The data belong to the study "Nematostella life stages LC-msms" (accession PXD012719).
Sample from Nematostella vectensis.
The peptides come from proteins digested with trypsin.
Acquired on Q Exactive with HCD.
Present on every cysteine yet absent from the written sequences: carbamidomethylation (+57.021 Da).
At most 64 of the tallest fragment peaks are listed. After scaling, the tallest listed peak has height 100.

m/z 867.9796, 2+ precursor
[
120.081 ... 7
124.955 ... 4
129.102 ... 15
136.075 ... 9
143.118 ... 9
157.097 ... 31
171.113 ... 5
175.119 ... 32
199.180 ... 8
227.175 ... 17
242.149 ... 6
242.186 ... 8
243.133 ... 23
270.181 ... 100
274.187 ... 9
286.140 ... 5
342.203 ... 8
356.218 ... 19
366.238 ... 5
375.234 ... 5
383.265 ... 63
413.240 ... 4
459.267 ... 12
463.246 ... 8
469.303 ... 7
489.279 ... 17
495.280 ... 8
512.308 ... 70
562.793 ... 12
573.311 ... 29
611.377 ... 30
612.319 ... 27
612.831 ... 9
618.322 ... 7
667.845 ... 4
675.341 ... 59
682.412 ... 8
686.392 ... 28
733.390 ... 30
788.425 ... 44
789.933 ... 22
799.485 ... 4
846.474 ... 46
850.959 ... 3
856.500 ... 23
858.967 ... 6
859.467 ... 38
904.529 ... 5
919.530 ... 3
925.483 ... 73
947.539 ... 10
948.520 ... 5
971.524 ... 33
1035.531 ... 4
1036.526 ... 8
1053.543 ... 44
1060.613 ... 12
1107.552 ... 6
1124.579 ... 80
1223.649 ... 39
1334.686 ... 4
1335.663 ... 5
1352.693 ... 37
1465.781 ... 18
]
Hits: unknown
Neutral mass: 1733.945 Da